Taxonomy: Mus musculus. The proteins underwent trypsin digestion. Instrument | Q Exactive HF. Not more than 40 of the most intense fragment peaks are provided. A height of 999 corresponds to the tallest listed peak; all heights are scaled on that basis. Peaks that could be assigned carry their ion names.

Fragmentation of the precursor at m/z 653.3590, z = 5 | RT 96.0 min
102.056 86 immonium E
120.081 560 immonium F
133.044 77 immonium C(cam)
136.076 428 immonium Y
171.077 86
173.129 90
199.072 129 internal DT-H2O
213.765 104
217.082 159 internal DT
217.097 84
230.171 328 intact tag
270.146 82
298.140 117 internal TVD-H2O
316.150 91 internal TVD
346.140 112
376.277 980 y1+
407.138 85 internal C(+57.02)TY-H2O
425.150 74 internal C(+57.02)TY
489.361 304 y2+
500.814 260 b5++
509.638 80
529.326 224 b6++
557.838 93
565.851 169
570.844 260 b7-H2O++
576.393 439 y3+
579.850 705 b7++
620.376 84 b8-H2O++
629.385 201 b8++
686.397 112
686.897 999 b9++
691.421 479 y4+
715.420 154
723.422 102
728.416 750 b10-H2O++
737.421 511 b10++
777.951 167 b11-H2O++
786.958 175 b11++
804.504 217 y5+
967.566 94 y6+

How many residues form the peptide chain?
23 residues long.

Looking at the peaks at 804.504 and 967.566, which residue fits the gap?
That is a gap of 163.062, so it matches tyrosine (Y) (residue mass 163.063).

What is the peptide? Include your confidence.
(+229.16)-K(+229.16)VNAEGTVDTVFSEVC(+57.02)TYLDSLK(+229.16) (99%)

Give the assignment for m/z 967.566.
The annotation at m/z 967.566 is y6+, which stands for the last 6 residues (YLDSLK), charge 1+.

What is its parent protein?
Adenylate kinase isoenzyme 1 (Ak1, Q9R0Y5), residues 172 to 194.